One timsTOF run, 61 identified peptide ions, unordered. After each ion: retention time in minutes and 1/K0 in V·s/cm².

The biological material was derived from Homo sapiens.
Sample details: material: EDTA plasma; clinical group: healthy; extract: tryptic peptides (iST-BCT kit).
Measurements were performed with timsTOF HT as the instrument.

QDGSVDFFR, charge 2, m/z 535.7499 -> 1/K0 0.841, RT 23.8 min
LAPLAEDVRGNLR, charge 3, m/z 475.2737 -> 1/K0 0.807, RT 21.4 min
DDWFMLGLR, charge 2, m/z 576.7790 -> 1/K0 0.873, RT 32.6 min
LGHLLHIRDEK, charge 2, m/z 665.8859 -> 1/K0 0.983, RT 14.5 min
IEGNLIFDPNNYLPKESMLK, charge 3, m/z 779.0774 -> 1/K0 1.015, RT 31.7 min
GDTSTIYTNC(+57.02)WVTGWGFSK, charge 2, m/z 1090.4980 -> 1/K0 1.192, RT 31.7 min
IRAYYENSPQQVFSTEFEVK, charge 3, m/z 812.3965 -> 1/K0 0.969, RT 27.6 min
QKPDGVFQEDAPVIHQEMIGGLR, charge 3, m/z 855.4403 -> 1/K0 0.965, RT 26.2 min
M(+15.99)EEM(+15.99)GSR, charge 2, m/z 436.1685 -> 1/K0 0.736, RT 0.3 min
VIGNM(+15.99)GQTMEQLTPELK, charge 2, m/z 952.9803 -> 1/K0 1.116, RT 25.2 min
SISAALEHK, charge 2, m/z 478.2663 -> 1/K0 0.834, RT 13.5 min
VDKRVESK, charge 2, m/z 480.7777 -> 1/K0 0.812, RT 6.7 min
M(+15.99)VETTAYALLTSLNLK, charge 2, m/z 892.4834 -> 1/K0 1.227, RT 32.4 min
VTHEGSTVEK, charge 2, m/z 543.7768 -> 1/K0 0.836, RT 6.9 min
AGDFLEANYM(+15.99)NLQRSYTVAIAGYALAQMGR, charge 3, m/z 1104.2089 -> 1/K0 1.097, RT 32.5 min
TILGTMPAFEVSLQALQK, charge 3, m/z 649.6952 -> 1/K0 0.910, RT 32.7 min
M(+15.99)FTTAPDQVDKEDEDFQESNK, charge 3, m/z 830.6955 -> 1/K0 0.910, RT 19.2 min
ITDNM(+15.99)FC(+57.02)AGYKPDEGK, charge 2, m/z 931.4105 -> 1/K0 1.058, RT 17.1 min
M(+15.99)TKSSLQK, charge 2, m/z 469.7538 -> 1/K0 0.788, RT 9.7 min
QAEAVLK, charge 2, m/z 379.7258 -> 1/K0 0.754, RT 12.1 min
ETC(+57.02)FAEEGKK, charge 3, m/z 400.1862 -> 1/K0 0.701, RT 10.0 min
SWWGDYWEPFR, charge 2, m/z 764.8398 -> 1/K0 1.002, RT 32.6 min
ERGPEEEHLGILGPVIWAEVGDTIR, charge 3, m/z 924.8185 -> 1/K0 1.028, RT 32.1 min
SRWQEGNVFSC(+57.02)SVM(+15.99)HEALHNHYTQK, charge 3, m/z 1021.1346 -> 1/K0 1.113, RT 19.4 min
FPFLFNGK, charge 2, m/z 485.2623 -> 1/K0 0.788, RT 31.0 min
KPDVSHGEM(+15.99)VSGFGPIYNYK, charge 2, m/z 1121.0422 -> 1/K0 1.212, RT 21.8 min
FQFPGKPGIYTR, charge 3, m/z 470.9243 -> 1/K0 0.832, RT 23.2 min
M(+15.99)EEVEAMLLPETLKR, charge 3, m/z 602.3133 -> 1/K0 0.900, RT 27.7 min
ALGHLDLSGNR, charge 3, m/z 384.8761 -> 1/K0 0.688, RT 18.2 min
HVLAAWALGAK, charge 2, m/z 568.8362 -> 1/K0 0.901, RT 23.6 min
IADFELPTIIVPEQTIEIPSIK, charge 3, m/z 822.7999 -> 1/K0 0.958, RT 33.3 min
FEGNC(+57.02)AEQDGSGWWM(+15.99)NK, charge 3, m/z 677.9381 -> 1/K0 0.910, RT 22.7 min
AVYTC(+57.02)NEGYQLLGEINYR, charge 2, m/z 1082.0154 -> 1/K0 1.195, RT 29.8 min
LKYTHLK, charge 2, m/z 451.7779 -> 1/K0 0.800, RT 10.1 min
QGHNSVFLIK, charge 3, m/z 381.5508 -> 1/K0 0.765, RT 20.1 min
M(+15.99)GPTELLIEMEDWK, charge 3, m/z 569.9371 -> 1/K0 0.821, RT 32.3 min
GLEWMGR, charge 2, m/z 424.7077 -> 1/K0 0.735, RT 22.3 min
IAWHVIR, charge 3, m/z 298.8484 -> 1/K0 0.670, RT 20.1 min
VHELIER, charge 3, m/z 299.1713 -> 1/K0 0.661, RT 12.7 min
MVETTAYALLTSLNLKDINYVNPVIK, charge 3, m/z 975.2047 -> 1/K0 1.059, RT 32.9 min
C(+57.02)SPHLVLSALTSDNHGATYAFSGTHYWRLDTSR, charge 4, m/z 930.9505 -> 1/K0 1.109, RT 28.2 min
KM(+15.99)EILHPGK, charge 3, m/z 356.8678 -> 1/K0 0.697, RT 9.7 min
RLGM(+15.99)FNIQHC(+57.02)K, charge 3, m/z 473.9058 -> 1/K0 0.797, RT 15.1 min
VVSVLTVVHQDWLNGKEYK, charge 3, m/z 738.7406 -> 1/K0 0.982, RT 29.0 min
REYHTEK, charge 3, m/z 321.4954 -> 1/K0 0.664, RT 2.0 min
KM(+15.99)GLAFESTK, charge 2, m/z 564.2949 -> 1/K0 0.876, RT 14.1 min
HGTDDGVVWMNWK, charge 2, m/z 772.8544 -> 1/K0 1.011, RT 26.7 min
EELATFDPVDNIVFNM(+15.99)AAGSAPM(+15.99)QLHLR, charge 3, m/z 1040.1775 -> 1/K0 1.105, RT 31.8 min
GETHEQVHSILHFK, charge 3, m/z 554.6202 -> 1/K0 0.829, RT 17.2 min
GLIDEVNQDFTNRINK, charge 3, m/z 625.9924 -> 1/K0 0.860, RT 27.1 min
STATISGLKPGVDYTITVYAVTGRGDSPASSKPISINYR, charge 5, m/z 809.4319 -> 1/K0 1.022, RT 28.3 min
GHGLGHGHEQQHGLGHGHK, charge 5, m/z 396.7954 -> 1/K0 0.732, RT 6.4 min
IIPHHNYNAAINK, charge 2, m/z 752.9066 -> 1/K0 1.016, RT 12.6 min
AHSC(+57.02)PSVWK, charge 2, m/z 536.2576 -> 1/K0 0.861, RT 13.0 min
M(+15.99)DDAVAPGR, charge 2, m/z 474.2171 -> 1/K0 0.776, RT 10.0 min
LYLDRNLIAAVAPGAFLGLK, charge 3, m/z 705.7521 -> 1/K0 0.894, RT 32.7 min
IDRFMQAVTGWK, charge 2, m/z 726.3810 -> 1/K0 0.996, RT 26.0 min
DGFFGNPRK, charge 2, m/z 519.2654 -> 1/K0 0.844, RT 17.2 min
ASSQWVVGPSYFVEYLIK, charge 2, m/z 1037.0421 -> 1/K0 1.192, RT 33.6 min
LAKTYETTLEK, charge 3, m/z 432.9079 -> 1/K0 0.742, RT 14.5 min
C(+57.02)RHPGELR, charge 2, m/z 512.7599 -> 1/K0 0.842, RT 7.3 min